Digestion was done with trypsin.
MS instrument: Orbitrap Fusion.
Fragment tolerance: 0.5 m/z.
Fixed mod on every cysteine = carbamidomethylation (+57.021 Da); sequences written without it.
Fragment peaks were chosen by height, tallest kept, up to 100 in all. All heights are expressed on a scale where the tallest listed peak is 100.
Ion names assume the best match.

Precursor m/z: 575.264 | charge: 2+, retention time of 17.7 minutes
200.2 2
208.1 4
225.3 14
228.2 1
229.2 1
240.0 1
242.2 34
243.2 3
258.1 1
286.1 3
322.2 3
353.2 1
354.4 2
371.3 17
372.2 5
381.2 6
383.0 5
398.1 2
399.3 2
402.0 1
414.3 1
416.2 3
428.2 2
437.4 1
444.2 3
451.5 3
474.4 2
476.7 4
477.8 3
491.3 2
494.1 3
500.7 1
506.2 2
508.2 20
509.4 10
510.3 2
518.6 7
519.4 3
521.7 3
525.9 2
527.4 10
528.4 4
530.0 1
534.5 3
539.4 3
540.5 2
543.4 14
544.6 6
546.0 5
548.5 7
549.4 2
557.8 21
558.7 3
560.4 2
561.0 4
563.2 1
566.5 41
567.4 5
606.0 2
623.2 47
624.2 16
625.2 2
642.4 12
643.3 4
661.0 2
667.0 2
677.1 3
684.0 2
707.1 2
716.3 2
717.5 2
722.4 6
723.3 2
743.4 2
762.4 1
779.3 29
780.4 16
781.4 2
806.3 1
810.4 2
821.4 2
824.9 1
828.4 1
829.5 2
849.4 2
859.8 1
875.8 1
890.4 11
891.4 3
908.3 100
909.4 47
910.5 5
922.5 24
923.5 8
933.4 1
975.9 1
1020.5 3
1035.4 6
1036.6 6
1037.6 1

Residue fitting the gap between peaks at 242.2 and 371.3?
Between the peaks lies a gap of 129.1, matching glutamate (E), for which the residue mass is 129.0.

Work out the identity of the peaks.
b2-NH3 225.3
b2 242.2
y2 322.2
b3 371.3
b3 13C 372.2
y4-NH3 491.3
y4 508.2
b5 527.4
b5 13C 528.4
p-H2O++ 566.5
y5 623.2
y5 13C 624.2
b6 642.4
b6 13C 643.3
y6 722.4
y6 13C 723.3
y7 779.3
y7 13C 780.4
b8-H2O 810.4
y8-H2O 890.4
y8 908.3
y8 13C 909.4
y9 1036.6
y9 13C 1037.6

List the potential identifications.
LQEGVDGEM(+15.99)R (99%)

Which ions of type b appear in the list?
b2, b3, b5 and b6.

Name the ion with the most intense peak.
m/z: 908.3 | Ion: y8 | Description: the last 8 residues (EGVDGEMR), charge 1+

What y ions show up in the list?
y2, y4, y5, y6, y7, y8 and y9.